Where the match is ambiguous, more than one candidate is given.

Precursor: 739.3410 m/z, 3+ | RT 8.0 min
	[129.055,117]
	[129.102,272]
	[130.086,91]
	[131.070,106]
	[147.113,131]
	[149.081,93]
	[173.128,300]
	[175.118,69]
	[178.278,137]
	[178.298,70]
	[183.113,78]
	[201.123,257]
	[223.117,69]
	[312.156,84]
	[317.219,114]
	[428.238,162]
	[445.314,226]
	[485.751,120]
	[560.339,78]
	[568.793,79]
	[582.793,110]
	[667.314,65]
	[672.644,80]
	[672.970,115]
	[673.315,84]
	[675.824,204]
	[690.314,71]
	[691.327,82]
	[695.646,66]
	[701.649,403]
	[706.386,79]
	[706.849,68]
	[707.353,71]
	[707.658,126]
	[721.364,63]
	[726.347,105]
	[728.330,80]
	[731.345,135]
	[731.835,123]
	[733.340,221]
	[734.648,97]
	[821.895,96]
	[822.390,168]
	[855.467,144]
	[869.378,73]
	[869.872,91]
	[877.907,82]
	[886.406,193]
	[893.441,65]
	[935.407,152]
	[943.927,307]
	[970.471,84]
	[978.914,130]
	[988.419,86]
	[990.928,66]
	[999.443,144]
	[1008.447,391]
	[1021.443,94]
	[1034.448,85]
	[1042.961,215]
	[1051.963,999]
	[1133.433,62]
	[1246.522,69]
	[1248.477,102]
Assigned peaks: 129.102 is y1-H2O+ | 130.086 is y1-NH3+ | 147.113 is y1+ | 173.128 is a2+ | 183.113 is b2-H2O+ | 201.123 is b2+ | 312.156 is b3-H2O+ | 317.219 is y3+ | 428.238 is y8++ | 445.314 is y4+ | 485.751 is y9++ | 560.339 is y5+ | 701.649 is y19+++ | 706.849 is y13++ | 707.353 is y13++ 13C | 733.340 is parent-H2O+++ | 821.895 is y15++ | 822.390 is y15++ 13C | 855.467 is y8+ | 877.907 is y16-NH3++ | 886.406 is y16++ | 935.407 is y17-NH3++ | 943.927 is y17++ | 978.914 is b18++ | 999.443 is y18-H2O++ | 1008.447 is y18++ | 1042.961 is y19-H2O++ | 1051.963 is y19++ | 1246.522 is b11+
First choice: ISEDETERNGDDGTHDKGLK (very strong)
Modified residues: none; Molecular formula: C88H142N28O39; Precursor mass error: +1.0 ppm; Backbone bonds with an ion: 13 of 19; Protein match: Apoptotic chromatin condensation inducer in the nucleus (Acin1, Q9JIX8); Protein positions: 897-916; Taxon: Mus musculus; Precursor neutral mass: 2215.001 Da; Stretches of unproven order: T6-E7, R8-D11, G13-H15

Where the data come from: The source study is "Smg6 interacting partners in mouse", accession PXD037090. The specimen is from Mus musculus. Experimental condition: material: chromatoid body from testis; genotype: control (Smg6 floxed, Ngn3-Cre negative); extract: DDX4 immunoprecipitation (chromatoid body isolation). Digestion was done with trypsin. The instrument in this experiment was LTQ Orbitrap Elite; ions were fragmented by HCD.